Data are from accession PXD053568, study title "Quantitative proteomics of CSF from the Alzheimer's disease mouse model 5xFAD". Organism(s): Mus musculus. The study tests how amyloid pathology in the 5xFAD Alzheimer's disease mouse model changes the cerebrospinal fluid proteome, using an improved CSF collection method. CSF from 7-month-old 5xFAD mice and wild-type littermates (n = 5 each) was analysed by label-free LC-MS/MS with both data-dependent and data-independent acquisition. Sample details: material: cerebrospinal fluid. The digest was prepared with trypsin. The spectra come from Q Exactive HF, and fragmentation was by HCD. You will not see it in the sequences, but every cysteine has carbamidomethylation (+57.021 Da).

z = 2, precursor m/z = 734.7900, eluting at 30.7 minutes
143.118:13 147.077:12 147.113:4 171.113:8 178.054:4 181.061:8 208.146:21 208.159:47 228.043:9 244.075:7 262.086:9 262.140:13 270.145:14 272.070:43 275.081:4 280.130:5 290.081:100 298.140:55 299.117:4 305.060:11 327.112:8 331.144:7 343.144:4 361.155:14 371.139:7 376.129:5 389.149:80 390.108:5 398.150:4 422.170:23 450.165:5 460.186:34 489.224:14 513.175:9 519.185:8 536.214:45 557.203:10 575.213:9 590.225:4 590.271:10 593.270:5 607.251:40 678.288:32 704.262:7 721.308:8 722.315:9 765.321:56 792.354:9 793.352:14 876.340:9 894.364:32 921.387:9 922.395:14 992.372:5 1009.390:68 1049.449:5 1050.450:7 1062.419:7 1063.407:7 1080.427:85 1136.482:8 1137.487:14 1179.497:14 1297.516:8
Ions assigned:
- 290.08: b2
- 1080.43: y10
- 389.15: b3
- 1009.39: y9
- 765.32: y7
- 536.21: y4
- 272.07: b2-H2O
- 607.25: y5
- 460.19: b4
- 678.29: y6
- 894.36: y8
- 422.17: y3
- 1179.50: y11
- 361.16: a3
- 262.14: y2
- 143.12: int VA-CO
- 557.20: b5-H2O
- 575.21: b5
- 262.09: a2
- 519.19: y4-NH3
- 171.11: int VA
- 1063.41: y10-NH3
- 371.14: b3-H2O
- 1062.42: y10-H2O
- 331.14: int CVA
- 704.26: b6
- 992.37: y9-NH3
- 390.11: int NCD
- 590.23: y5-NH3
- 275.08: int NC
- 147.11: y1
Sequence: [Formyl]-TCVADESAANCDK, probability 0.90
Modified residues: formylation on the N-terminus; Chemical formula: C55H89N17O26S2; Calculated monoisotopic mass: 1467.5606 Da; Precursor error: +3.3 ppm; Bonds covered: 11 of 12; Observed mass: 1467.565 Da